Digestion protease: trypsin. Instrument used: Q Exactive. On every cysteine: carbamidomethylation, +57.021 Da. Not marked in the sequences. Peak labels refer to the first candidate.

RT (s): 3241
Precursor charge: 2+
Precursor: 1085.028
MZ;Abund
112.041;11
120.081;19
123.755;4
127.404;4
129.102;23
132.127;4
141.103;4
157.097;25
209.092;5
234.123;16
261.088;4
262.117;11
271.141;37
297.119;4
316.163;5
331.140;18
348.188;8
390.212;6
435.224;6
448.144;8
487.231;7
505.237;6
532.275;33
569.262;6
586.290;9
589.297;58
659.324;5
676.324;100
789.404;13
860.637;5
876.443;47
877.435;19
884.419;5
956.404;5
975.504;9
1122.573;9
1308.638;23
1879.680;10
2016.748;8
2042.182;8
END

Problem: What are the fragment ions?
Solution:
348.188,y_4
435.224,y_5 +S
532.275,y_6 +P
589.297,y_7 +G
676.324,y_8 +S
789.404,y_9 +I
876.443,y_10 +S
975.504,y_11 +V
1122.573,y_12 +F
1308.638,y_14 +GE
157.097,b_2 +GV
271.141,b_3 +N
505.237,b_5 +FS
487.231,b_5-H2O
586.290,b_6-H2O
129.102,a_2
234.123,internal-NF-CO
262.117,internal-NF
120.081,F immonium

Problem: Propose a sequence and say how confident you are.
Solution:
1) GVNFSVEQGEFVSISGPSGSGK (confidence 0.99)